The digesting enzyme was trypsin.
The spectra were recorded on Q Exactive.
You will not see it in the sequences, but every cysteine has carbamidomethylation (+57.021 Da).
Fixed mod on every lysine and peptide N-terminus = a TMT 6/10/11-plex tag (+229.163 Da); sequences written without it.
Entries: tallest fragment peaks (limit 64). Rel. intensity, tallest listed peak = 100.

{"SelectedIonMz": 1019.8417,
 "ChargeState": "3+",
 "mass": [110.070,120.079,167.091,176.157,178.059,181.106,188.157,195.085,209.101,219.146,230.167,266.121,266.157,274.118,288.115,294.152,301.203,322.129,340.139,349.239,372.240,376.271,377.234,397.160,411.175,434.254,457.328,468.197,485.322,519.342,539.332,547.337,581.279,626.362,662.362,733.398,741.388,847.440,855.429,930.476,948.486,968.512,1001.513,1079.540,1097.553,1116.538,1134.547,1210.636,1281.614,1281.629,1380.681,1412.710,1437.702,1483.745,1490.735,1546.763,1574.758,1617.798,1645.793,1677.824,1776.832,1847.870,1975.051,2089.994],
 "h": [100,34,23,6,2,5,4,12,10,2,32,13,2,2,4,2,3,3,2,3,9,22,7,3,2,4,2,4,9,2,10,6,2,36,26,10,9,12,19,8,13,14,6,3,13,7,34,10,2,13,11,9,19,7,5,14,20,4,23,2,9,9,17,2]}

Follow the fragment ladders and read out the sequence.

Since the precursor at m/z 1019.8417 has charge 3+, its neutral mass is 3056.503 Da.

y ions, from the C-terminus, starting at water plus a proton (19.018):
y1 376.271: +357.253 = K(+229.16)
y2 539.332: +163.061 = Y
y3 626.362: +87.030 = S
y4 741.388: +115.026 = D
y5 855.429: +114.041 = N
y6 968.512: +113.083 = L/I
y7 1097.553: +129.041 = E
y8 1210.636: +113.083 = L/I
y10 1412.710: +202.074 = a gap that fits A + M, or D + S (order open)
y11 1483.745: +71.035 = A
y13 1677.824: +194.079 = a gap that fits G + H (order open)
Last y -> MH+ (whole peptide): 1379.69 = a gap (residues unknown)

b series, read from the N-terminus, beginning at a proton (1.007):
b1 377.234: +376.227 = F with the terminal +229.16
b2 434.254: +57.020 = G
b3 547.337: +113.083 = L/I
b4 662.362: +115.025 = D
b5 733.398: +71.036 = A
b6 847.440: +114.042 = N
b7 948.486: +101.046 = T
b 1134.547: +186.061 = a gap that fits W, or A + D, or E + G (order open)
b 1281.614: +147.067 = F
b 1380.681: +99.067 = V
b 1437.702: +57.021 = G
b 1574.758: +137.056 = H
b 1645.793: +71.035 = A
b 1776.832: +131.039 = M
b 1847.870: +71.038 = A
b 2089.994: +242.124 = a gap that fits E + L/I (order open)

Together the steps give FGLDANT[186.061]FVGHAMALELNDSYK, with each open stretch written as its mass. Leu and Ile weigh the same, so both are written L.

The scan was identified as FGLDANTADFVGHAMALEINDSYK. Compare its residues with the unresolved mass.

186.061 Da is AD, whose residues add up to 186.064.
The whole peptide comes to 3056.532 Da, against 3056.503 measured.

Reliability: near certain, 99%
Fragment assignments: 110.070 imm. H | 626.362 y3 | 1134.547 b9 | 120.079 imm. F | 230.167 intact tag | 662.362 b4 | 167.091 int GH-28 | 1645.793 b14 | 376.271 y1 | 1574.758 b13 | 1437.702 b12 | 855.429 y5 | 968.512 y6 | 1546.763 a13 | 266.121 int GHA | 1097.553 y7 | 948.486 b7 | 195.085 int GH | 847.440 b6 | 1380.681 b11 | 209.101 int HA | 1210.636 y8 | 539.332 y2 | 733.398 b5 | 1776.832 b15 | 1412.710 y10 | 1847.870 b16 | 741.388 y4 | 930.476 b7-18 | 1116.538 b9-18 | 377.234 b1 | 1483.745 y11 | 547.337 b3 | 1001.513 b8-18 | 181.106 int HA-28 | 288.115 int TAD | 434.254 b2 | 1617.798 a14 | 349.239 a1 | 397.160 int GHAM | 1079.540 y7-18 | 294.152 int VGH | 2089.994 b18 | 411.175 int HAMA | 1677.824 y13 | 340.139 int HAM | 519.342 a3 | 274.118 int AMA | 1281.614 b10